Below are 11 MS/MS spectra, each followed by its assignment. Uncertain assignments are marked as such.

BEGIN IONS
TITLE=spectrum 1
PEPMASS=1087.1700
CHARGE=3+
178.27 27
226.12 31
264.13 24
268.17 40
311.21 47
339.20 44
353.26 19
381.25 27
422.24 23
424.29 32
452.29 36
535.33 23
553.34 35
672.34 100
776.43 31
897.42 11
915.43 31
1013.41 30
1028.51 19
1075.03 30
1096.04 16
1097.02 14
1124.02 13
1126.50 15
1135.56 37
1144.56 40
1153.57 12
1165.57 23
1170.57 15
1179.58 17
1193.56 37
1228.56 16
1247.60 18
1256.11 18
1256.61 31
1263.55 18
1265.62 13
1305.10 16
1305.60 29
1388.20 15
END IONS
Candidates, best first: unassigned

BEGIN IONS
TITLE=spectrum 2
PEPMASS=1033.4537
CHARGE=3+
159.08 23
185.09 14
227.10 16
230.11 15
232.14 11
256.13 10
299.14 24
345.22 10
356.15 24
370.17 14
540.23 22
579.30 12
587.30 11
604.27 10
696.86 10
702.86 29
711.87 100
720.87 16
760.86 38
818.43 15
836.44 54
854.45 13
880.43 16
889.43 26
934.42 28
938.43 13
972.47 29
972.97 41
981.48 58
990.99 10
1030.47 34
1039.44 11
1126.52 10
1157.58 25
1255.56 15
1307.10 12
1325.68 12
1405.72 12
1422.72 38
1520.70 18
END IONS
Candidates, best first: no confident match

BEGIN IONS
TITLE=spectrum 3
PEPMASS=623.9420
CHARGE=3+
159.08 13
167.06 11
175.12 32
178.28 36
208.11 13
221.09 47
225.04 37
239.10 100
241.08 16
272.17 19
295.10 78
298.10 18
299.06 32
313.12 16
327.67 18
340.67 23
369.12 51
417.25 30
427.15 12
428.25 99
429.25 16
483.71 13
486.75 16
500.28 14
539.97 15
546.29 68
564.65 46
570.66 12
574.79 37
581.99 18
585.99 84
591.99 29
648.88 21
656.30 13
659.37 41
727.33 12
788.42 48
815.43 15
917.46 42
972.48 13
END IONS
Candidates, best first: no peptide assigned

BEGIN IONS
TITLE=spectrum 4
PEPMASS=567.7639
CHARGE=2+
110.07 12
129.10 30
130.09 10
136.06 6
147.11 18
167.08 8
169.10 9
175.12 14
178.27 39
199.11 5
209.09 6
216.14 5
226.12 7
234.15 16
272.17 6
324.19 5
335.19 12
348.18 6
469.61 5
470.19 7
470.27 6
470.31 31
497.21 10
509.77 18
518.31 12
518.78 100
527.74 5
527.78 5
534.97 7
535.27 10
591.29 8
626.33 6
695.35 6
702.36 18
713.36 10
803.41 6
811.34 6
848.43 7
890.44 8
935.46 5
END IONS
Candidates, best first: unidentified

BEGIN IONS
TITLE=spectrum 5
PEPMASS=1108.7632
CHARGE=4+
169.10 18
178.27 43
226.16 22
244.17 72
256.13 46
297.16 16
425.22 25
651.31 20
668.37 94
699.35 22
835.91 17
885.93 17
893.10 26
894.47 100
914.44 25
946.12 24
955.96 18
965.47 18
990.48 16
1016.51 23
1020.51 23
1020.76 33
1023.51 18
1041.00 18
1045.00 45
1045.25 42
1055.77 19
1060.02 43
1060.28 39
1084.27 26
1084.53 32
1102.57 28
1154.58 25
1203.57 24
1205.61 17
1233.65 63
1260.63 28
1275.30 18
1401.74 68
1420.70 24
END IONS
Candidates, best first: unknown

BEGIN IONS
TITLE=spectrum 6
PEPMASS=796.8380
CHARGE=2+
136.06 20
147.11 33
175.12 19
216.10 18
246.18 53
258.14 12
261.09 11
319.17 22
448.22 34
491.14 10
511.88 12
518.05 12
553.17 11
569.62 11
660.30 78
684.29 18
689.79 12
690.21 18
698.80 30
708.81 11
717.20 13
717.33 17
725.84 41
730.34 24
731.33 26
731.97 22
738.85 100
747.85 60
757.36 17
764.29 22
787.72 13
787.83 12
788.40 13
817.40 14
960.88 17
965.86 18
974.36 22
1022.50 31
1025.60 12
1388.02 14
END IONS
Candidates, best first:
- NTSTS[+79.9663]PHKPDEGSR, probability 60%
- NTS[+79.9663]TSPHKPDEGSR, probability 20%
- NTST[+79.9663]SPHKPDEGSR, probability 15%
Peaks accounted for (first sequence):
175.12,y1
319.17,y3
448.22,y4
660.30,y6
788.40,y7
1022.50,y9
216.10,b2
553.17,b5-H2O
747.85,precursor-H3PO4++
787.83,precursor-H2O++

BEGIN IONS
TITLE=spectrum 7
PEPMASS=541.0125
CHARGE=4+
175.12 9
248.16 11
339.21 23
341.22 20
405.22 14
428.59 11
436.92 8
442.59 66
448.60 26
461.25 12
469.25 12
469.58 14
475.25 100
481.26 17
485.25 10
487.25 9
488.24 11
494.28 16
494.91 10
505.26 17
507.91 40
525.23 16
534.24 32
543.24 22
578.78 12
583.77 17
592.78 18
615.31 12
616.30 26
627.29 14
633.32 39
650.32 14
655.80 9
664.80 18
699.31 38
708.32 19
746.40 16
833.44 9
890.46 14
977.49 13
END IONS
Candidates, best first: unidentified

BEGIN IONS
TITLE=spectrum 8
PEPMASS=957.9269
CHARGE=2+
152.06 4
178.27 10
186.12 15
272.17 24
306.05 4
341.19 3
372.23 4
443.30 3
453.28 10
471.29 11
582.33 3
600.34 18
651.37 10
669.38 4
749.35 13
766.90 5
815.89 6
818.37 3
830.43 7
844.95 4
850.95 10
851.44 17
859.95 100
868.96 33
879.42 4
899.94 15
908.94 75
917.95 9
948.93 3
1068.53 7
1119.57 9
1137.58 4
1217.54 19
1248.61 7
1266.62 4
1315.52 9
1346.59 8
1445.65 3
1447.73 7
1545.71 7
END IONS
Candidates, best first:
- SVGKVEPSSQS[+79.9663]PGRS[+79.9663]PR, probability 90%
Molecular formula: C72H125N25O32P2
Calculated mass: 1913.8398 Da
Explained intensity: 50%
Peaks accounted for:
272.17,y2
749.35,y6
1315.52,y11
372.23,b4
471.29,b5
600.34,b6
341.19,y3-H3PO4
651.37,y6-H3PO4
818.37,y7-H3PO4
1217.54,y11-H3PO4
1346.59,y12-H3PO4
1445.65,y13-H3PO4
815.89,y15-H3PO4++
453.28,b5-H2O
582.33,b6-H2O
1068.53,b11-H3PO4
1545.71,b15-H3PO4
443.30,a5
908.94,precursor-H3PO4++
948.93,precursor-H2O++
186.12,int(GK)

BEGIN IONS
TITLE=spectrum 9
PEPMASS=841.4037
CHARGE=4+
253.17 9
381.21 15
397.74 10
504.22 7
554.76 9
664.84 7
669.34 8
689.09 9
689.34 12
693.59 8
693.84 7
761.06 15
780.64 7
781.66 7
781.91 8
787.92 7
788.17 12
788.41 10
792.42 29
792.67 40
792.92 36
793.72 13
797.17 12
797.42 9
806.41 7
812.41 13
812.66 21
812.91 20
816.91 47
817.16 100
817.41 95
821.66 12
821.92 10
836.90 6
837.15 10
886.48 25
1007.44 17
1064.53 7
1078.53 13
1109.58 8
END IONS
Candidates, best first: no confident match

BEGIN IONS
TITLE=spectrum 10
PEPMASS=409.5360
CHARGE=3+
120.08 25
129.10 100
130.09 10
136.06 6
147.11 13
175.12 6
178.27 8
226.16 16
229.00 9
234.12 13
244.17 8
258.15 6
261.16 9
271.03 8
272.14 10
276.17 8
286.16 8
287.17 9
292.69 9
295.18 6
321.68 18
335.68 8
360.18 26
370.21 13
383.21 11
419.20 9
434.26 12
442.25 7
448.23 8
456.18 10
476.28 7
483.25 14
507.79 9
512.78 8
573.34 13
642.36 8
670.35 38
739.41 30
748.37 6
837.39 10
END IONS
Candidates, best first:
- NFKPS[+79.9663]PSKNK, probability 99%
Molecular formula: C51H84N15O18P
Calculated mass: 1225.5856 Da
Explained intensity: 63%
Peaks accounted for:
147.11,y1
261.16,y2
476.28,y4
573.34,y5
287.17,y5++
837.39,y7
419.20,y7++
483.25,y8++
129.10,y1-H2O
130.09,y1-NH3
642.36,y6-H3PO4
321.68,y6-H3PO4++
739.41,y7-H3PO4
370.21,y7-H3PO4++
434.26,y8-H3PO4++
507.79,y9-H3PO4++
234.12,a2
226.16,int(KP)
276.17,int(FK)
120.08,imm F

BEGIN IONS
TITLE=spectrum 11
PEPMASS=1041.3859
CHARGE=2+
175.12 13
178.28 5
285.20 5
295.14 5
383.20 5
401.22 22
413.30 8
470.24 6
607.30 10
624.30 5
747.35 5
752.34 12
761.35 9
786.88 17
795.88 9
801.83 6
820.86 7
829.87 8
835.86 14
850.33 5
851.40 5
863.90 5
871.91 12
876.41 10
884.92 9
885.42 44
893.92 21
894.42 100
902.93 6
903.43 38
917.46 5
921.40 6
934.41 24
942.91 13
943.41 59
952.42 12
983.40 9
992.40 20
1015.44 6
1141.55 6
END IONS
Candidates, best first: unidentified

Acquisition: The study's record names Saccharomyces cerevisiae and Homo sapiens. The instrument used was Orbitrap Fusion Lumos.